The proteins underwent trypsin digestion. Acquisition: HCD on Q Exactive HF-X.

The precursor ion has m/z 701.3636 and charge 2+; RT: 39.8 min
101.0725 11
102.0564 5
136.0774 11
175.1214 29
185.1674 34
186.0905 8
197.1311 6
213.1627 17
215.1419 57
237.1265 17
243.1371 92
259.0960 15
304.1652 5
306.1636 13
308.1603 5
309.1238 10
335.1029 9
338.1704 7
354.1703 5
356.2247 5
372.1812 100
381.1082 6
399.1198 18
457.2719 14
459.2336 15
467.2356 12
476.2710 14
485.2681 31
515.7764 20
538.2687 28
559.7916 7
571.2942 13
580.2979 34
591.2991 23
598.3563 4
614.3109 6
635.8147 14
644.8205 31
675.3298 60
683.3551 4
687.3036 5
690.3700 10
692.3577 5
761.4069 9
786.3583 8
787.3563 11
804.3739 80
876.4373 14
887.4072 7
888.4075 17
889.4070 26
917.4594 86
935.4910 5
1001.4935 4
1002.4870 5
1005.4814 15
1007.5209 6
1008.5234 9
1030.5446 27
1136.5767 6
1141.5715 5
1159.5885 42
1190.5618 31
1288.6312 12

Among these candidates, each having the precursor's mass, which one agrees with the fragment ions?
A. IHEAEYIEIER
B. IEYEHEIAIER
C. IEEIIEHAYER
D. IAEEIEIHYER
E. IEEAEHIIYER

C, i.e. IEEIIEHAYER.

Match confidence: 99%
Fragment ions:
- y1, 175.1214
- y2, 304.1652
- y3, 467.2356
- y4, 538.2687
- y5, 675.3298
- y5++, 338.1704
- y6, 804.3739
- y7, 917.4594
- y7++, 459.2336
- y8, 1030.5446
- y8++, 515.7764
- y9, 1159.5885
- y9++, 580.2979
- y10, 1288.6312
- y10++, 644.8205
- b2, 243.1371
- b3, 372.1812
- b4, 485.2681
- b5, 598.3563
- b8, 935.4910
- b10++, 614.3109
- y6-H2O, 786.3583
- y9-H2O, 1141.5715
- y9-H2O++, 571.2942
- y10-H2O++, 635.8147
- b3-H2O, 354.1703
- a2, 215.1419
- a4, 457.2719
- precursor-H2O++, 692.3577
- internal EE, 259.0960
- internal EII, 356.2247
- E immonium, 102.0564
- Y immonium, 136.0774